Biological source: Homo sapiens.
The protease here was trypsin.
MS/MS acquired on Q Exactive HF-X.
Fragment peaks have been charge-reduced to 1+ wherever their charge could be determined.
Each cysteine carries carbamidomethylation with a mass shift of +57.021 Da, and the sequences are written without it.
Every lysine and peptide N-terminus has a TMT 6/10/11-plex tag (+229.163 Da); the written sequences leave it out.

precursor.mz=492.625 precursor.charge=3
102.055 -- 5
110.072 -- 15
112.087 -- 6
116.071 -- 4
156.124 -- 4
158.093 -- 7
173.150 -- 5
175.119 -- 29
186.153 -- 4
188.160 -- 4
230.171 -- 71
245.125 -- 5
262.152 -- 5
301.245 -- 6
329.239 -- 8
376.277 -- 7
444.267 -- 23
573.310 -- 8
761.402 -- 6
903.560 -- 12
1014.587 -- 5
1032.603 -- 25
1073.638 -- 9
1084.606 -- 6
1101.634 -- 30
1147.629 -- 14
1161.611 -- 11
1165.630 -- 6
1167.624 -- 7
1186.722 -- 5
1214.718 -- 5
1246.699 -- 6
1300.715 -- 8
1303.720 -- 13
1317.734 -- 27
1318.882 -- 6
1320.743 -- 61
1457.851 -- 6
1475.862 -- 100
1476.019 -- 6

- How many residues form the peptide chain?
  Residues: 9.

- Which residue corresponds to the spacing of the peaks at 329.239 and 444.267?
  Gap 115.028: aspartate (D), residue mass 115.027.

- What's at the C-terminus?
  Arginine, i.e. R.

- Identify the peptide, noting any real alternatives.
  * VDENGKISR	99%

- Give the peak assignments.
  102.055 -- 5 [immonium E]
110.072 -- 15 [unknown]
112.087 -- 6 [immonium R-NH3]
116.071 -- 4 [unknown]
156.124 -- 4 [unknown]
158.093 -- 7 [y(1)-NH3]
173.150 -- 5 [unknown]
175.119 -- 29 [y(1)]
186.153 -- 4 [unknown]
188.160 -- 4 [unknown]
230.171 -- 71 [whole tag]
245.125 -- 5 [y(2)-NH3]
262.152 -- 5 [y(2)]
301.245 -- 6 [a(1)]
329.239 -- 8 [b(1)]
376.277 -- 7 [unknown]
444.267 -- 23 [b(2)]
573.310 -- 8 [b(3)]
761.402 -- 6 [unknown]
903.560 -- 12 [y(6)]
1014.587 -- 5 [y(7)-H2O]
1032.603 -- 25 [y(7)]
1073.638 -- 9 [a(6)]
1084.606 -- 6 [b(6)-NH3]
1101.634 -- 30 [b(6)]
1147.629 -- 14 [y(8)]
1161.611 -- 11 [unknown]
1165.630 -- 6 [unknown]
1167.624 -- 7 [unknown]
1186.722 -- 5 [a(7)]
1214.718 -- 5 [b(7)]
1246.699 -- 6 [unknown]
1300.715 -- 8 [unknown]
1303.720 -- 13 [unknown]
1317.734 -- 27 [unknown]
1318.882 -- 6 [unknown]
1320.743 -- 61 [unknown]
1457.851 -- 6 [unknown]
1475.862 -- 100 [p]
1476.019 -- 6 [unknown]

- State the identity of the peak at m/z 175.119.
  m/z 175.119 is due to y(1), that is, the last residue (R), charge 1+.

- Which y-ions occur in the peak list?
  y1, y2, y6, y7 and y8.

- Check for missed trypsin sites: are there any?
  The peptide has 1, after K6.

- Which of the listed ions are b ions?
  b1, b2, b3, b6 and b7.